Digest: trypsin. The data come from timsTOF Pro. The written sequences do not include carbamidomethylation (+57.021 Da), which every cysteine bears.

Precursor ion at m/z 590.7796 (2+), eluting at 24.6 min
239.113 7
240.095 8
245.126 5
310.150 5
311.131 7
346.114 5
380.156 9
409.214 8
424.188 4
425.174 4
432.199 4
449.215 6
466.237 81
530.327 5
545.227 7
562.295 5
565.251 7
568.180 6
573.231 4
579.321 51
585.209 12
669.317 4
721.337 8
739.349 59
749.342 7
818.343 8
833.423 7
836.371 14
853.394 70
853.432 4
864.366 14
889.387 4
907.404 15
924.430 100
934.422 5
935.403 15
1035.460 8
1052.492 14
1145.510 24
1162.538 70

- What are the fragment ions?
  y8 (924.430); y4 (466.237); y7 (853.394); y6 (739.349); y5 (579.321); y8-NH3 (907.404); y9 (1052.492); y7-NH3 (836.371); b5-NH3 (585.209); y3 (409.214); y6-H2O (721.337); y9-NH3 (1035.460); b2-NH3 (240.095); b3-NH3 (311.131); b2-H2O (239.113); y4-NH3 (449.215); y5-NH3 (562.295); b3-H2O (310.150); internal ANC (346.114); b4-H2O (424.188); b4-NH3 (425.174)

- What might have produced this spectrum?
  QQANCLGFSR (prob. 99%)

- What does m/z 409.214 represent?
  m/z 409.214 = y3; the last 3 residues (FSR), charge 1+.

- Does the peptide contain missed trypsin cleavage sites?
  No, none.